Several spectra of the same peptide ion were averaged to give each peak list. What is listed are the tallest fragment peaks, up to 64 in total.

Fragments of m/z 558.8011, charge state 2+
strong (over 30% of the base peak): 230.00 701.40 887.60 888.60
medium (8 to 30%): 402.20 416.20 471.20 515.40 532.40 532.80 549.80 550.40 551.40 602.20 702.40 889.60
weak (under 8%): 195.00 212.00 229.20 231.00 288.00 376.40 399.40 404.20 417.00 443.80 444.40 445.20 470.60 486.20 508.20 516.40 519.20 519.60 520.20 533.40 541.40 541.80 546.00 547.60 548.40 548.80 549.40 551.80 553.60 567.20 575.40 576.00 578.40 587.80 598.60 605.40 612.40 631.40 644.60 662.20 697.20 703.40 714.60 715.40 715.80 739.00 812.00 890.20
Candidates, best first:
- TQWWLNLR (confidence 99%)
Modified residues: none | Chemical formula: C53H77N15O12 | Matched intensity: 55% | Cleavages seen: 4 of 7 | Order not shown by the fragments: T1-Q2, N6-R8
Fragment assignments:
230.00  b2
402.20  y3
416.20  b3
515.40  y4
516.40  y4 13C
549.80  precursor-H2O++
602.20  b4
701.40  y5
702.40  y5 13C
715.40  b5
887.60  y6
888.60  y6 13C

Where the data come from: The sample analysed here came from Danio rerio. The fragments were produced by CID. Low-resolution MS/MS; allow 0.5 m/z on fragment masses.